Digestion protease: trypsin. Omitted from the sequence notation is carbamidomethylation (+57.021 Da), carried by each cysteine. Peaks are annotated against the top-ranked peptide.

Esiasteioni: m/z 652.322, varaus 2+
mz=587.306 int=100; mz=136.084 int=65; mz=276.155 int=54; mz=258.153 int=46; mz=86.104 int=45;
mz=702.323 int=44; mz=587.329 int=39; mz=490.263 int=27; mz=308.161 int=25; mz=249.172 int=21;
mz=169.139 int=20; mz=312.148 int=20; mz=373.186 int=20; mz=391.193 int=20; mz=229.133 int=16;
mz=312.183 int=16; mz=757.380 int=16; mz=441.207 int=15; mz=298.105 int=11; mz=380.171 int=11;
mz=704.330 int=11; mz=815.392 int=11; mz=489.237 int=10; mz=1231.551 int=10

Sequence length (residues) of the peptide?
Residue count: 11.

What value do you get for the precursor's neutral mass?
1302.629 Da, the result of (m/z minus 1.00728) times 2.

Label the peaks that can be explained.
ion	m/z
y2 +EK	276.155
y3 +D	391.193
y4 +V	490.263
y5 +P	587.306
y6 +D	702.323
y7 +I	815.392
b4	489.237
y2-H2O	258.153
y3-H2O	373.186
b3-H2O	308.161

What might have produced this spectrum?
- [-17.0265]-QTLYIDPVDEK | almost certain

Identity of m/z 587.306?
The annotation at m/z 587.306 is y5, which stands for the last 5 residues (PVDEK), charge 1+.

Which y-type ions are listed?
y2, y3, y4, y5, y6 and y7.

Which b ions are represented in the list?
b4.

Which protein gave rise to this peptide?
Phosphoribosylamine--glycine ligase (purD, O25817, Helicobacter pylori), residues 345 to 355.